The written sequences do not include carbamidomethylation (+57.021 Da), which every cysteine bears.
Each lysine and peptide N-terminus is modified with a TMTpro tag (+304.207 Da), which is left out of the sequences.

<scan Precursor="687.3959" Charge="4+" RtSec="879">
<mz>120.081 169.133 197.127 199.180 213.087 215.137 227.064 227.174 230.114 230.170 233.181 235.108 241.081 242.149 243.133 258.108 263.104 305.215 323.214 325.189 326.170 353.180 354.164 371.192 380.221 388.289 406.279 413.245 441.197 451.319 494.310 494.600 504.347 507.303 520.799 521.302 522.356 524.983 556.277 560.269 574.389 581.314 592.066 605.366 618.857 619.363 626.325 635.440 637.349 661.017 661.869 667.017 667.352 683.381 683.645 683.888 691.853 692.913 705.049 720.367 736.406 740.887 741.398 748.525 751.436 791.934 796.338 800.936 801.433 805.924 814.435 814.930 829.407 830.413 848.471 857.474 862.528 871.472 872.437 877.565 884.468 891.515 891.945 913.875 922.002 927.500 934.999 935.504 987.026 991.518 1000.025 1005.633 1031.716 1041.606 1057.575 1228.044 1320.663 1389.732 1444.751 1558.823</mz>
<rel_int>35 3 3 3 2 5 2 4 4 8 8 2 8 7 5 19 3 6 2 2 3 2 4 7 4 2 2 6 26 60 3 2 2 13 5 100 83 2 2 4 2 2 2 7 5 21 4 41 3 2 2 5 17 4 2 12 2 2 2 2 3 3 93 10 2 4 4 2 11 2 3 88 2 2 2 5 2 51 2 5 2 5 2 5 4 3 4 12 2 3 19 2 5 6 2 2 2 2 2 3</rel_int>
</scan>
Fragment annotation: y1 +K (451.319), y2 +A (522.356), y3 +L (635.440), y4 +L (748.525), y5 +E (877.565), y6 +Q (1005.633), b4 (1041.606), b4(2+) (521.302), b6(2+) +PV (619.363), b7(2+) +E (683.888), b8(2+) +D (741.398), b9(2+) +F (814.930), b10(2+) +I (871.472), b11(2+) +Q (935.504), b12(2+) +E (1000.025), y2-H2O (504.347), y6-H2O(2+) (494.310), b9-H2O(2+) (805.924), b12-NH3(2+) (991.518), internal PV-CO (169.133), internal PV (197.127), internal LL-CO (199.180), internal EL-CO (215.137), internal LL (227.174), internal QE-CO (230.114), internal DF-CO (235.108), internal IQ (242.149), internal EL (243.133), internal QE (258.108), internal DF (263.104), internal PVE (326.170), internal IQE-H2O (353.180), internal IQE (371.192), internal PVED (441.197), imm(F) (120.081), intact tag (305.215)
Candidate sequences:
* SCGKPVEDFIQELLAK (confidence 99%)
Mods: only the fixed ones
Chemical formula: C105[13C]21H207N23[15N]6O35S
Calculated mass: 2745.5557 Da
Precursor error: -0.4 ppm
Bond coverage: 11 of 15
Source protein: Protein phosphatase 1 regulatory subunit 14A (PPP1R14A, Q96A00)
Measured neutral mass: 2745.554 Da
Order taken from the database: S1-K4, P5-V6

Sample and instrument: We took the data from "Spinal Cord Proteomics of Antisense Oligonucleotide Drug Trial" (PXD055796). Sample source (organism): Homo sapiens. Sample details: run type: fraction series; material: spinal cord tissue; extract: high-pH reversed-phase peptide fraction; fraction: 23. The protease here was trypsin. Fragmentation by HCD; spectra measured on Orbitrap Astral.